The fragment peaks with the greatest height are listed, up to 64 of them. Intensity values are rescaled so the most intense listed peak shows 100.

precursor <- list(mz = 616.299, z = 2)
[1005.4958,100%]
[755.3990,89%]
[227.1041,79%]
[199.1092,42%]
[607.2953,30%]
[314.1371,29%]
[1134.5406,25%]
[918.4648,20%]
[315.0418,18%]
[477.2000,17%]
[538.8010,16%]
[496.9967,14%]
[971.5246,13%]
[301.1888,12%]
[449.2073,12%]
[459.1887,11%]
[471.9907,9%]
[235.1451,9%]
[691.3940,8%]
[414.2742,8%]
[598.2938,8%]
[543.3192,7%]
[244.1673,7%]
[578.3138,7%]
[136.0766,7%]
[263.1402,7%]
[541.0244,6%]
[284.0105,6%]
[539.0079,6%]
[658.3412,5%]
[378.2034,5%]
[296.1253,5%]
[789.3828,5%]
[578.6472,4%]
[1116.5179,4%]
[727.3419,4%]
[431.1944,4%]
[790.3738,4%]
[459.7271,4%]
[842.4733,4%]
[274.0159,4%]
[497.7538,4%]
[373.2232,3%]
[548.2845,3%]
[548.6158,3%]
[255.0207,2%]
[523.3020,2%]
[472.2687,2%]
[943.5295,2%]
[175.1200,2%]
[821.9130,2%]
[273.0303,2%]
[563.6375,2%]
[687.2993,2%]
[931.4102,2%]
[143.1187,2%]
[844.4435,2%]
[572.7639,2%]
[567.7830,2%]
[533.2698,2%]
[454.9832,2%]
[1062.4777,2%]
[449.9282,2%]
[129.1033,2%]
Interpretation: PESYPDEIGPK
Confidence in the match: 99%
Other contenders: none
PTMs: none
Species: Homo sapiens
Fragment ions:
  1005.4958 y9
  755.3990 y7
  227.1041 b2
  199.1092 a2
  607.2953 precursor-H2O²⁺
  314.1371 b3
  1134.5406 y10
  918.4648 y8
  477.2000 b4
  301.1888 y3
  449.2073 a4
  459.1887 b4-H2O
  414.2742 y4
  543.3192 y5
  244.1673 y2
  136.0766 imm Y
  658.3412 y6
  378.2034 y7²⁺
  296.1253 b3-H2O
  931.4102 b8
  129.1033 y1-H2O

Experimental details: Organism of origin: Homo sapiens. Fragmentation was done with HCD.